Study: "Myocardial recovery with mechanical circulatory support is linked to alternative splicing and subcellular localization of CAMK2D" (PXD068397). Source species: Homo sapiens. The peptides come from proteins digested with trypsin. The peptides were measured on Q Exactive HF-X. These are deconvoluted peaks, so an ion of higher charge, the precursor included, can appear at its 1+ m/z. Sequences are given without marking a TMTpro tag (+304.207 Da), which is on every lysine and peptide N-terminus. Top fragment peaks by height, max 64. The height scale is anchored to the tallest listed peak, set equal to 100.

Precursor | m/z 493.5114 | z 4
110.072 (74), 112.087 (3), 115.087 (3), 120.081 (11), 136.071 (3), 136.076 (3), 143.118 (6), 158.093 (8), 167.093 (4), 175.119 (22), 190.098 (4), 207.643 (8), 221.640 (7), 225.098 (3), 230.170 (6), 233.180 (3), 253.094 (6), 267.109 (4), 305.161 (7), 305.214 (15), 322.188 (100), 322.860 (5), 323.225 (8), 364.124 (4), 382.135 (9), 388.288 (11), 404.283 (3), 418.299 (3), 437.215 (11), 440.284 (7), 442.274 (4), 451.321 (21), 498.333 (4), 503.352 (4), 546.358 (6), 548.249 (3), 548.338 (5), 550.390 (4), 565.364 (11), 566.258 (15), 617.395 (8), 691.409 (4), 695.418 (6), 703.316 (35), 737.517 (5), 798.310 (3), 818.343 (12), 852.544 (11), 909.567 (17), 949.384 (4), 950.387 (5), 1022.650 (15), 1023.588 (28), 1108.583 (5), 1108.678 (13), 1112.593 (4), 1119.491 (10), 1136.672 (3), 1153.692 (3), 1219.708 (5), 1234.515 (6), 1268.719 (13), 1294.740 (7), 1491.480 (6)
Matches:
- KN[+0.9840]GLMDHEDFR (prob. 0.99)
PTMs: deamidation on N2 | Explained intensity: 65% | Bonds covered: 10 of 10 | Order not fixed by the main ion series: none
Fragment ions: 110.07 imm. H, 112.09 imm. R-NH3, 120.08 imm. F, 158.09 y1-NH3, 175.12 y1, 225.10 internal DH-CO, 253.09 internal DH, 267.11 internal HE, 305.16 y2-NH3, 305.21 cleaved tag, 322.19 y2, 364.12 internal DHE-H2O, 382.14 internal DHE, 437.22 y3, 548.25 y4-H2O, 566.26 y4, 703.32 y5, 737.52 b1, 818.34 y6, 852.54 b2, 909.57 b3, 949.38 y7, 950.39 y7 isotope, 1022.65 b4, 1119.49 y9, 1136.67 b5-NH3, 1153.69 b5, 1234.52 y10, 1268.72 b6